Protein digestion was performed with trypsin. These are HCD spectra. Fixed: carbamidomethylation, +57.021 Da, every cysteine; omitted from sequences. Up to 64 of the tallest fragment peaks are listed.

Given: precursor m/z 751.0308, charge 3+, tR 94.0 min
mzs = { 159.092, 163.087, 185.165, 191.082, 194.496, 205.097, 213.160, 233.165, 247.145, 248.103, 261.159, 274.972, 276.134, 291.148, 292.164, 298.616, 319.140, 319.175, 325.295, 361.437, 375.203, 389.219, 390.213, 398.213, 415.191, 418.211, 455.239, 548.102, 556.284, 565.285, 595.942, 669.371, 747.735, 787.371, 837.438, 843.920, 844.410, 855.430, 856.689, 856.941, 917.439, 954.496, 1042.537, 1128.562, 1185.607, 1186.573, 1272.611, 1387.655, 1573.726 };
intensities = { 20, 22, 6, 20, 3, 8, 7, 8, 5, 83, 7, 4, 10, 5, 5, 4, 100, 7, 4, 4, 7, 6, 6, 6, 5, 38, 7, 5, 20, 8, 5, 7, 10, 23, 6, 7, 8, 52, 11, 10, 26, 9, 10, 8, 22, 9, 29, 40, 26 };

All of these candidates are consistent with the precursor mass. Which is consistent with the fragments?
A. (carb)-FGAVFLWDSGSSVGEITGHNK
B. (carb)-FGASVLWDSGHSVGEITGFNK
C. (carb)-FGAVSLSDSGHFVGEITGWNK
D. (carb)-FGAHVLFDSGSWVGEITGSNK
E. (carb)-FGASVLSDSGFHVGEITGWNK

It's A: (carb)-FGAVFLWDSGSSVGEITGHNK.

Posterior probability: 0.99
Peaks accounted for:
- immonium W, 159.092
- a1, 163.087
- b1, 191.082
- int. VF, 247.145
- b2, 248.103
- y2, 261.159
- a3, 291.148
- b3, 319.140
- int. GAVF, 375.203
- a4, 390.213
- y3, 398.213
- b4, 418.211
- y4, 455.239
- y5, 556.284
- b5, 565.285
- y6, 669.371
- y15(2+), 787.371
- y8-18, 837.438
- y16(2+), 843.920
- y8, 855.430
- y17(2+), 917.439
- y9, 954.496
- y11, 1128.562
- y12, 1185.607
- y13, 1272.611
- y14, 1387.655
- y15, 1573.726